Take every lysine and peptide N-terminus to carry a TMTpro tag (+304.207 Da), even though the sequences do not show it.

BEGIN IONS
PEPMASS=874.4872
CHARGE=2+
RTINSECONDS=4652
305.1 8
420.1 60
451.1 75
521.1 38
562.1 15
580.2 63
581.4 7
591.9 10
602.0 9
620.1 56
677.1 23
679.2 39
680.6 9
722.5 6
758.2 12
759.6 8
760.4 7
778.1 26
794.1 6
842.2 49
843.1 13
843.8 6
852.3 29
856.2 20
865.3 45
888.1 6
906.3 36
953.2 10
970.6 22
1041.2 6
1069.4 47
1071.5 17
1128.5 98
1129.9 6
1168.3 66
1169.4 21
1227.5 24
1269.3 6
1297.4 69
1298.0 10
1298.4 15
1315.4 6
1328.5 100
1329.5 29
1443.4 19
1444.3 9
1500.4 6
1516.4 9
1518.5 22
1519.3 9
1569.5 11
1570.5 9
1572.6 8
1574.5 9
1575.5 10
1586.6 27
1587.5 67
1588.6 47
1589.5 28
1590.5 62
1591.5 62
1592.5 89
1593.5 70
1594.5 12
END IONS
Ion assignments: y1 (451.1) | y2 (580.2) | y3 (679.2) | y4 (842.2) | y6 (1071.5) | y7 (1128.5) | y8 (1227.5) | y9 (1328.5) | b1 (420.1) | b2 (521.1) | b3 (620.1) | b4 (677.1) | b5 (778.1) | b6 (906.3) | b7 (1069.4) | b8 (1168.3) | b9 (1297.4) | y2-H2O (562.1) | y5-NH3 (953.2) | b3-H2O (602.0) | b6-H2O (888.1) | prec-H2O++ (865.3) | y2 isotope (581.4) | y4 isotope (843.1) | b8 isotope (1169.4) | y9 isotope (1329.5)
What it could be:
- DTVGTQYVEK, near certain
Mods: only the fixed ones; Precursor mass error: -2.9 ppm; Share of listed intensity explained: 57%; Cleavages seen: 9 of 9; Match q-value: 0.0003; Observed mass: 1746.960 Da; Stretches of unproven order: none

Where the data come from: This sample is of Bacillus phage SPO1 origin. The study asks which proteins in Bacillus phage SPO1-infected cell lysate bind the bacterial immune signal 3′3′-cGAMP, as part of discovering the anti-CBASS protein Acb4. Lysates were incubated with buffer, 3′3′-cGAMP or 3′3′-cGG, heated across a temperature gradient, and the soluble proteins were compared by TMT-multiplexed proteome integral solubility alteration (PISA) proteomics. The sample: material: phage-infected cell lysate; extract: soluble protein after heat treatment (PISA); multiplexed conditions: buffer control, 3′3′-cGAMP 200 µM, 3′3′-cGG 200 µM; heat gradient 48–58 °C. Digested with trypsin. MS2 spectra: CID, acquired on Orbitrap Eclipse. Fragment m/z values are accurate only to about 0.5.